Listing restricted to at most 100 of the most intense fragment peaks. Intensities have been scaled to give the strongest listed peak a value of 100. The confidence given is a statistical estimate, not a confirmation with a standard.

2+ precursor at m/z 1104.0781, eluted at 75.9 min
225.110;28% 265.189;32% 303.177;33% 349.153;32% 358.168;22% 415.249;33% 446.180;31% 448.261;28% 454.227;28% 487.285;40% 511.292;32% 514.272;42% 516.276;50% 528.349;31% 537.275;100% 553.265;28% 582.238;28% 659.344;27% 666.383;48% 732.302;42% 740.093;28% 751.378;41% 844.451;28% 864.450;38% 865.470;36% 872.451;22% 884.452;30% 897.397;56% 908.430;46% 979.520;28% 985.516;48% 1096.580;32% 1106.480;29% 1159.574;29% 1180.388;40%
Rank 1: TLSLINDDISSAILDVSFQR
Estimated confidence: 0.90
Mods: none
Intensity explained: 30%
Cleavages seen: 9 of 19
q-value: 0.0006
Neutral mass: 2206.142 Da
Order not fixed by the main ion series: T1-L4, N6-D8, A12-I13, D15-V16, S17-F18, Q19-R20
Peak identities:
- 303.18: y(2)
- 537.28: y(4)
- 751.38: y(6)
- 864.45: y(7)
- 415.25: b(4)
- 528.35: b(5)
- 872.45: b(8)
- 985.52: b(9)
- 1159.57: b(11)

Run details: The sample was prepared from Arabidopsis thaliana. Conditions of this sample: extract: IgG bead affinity purification, in-gel tryptic digest. For digestion, trypsin was used. Instrument | maXis.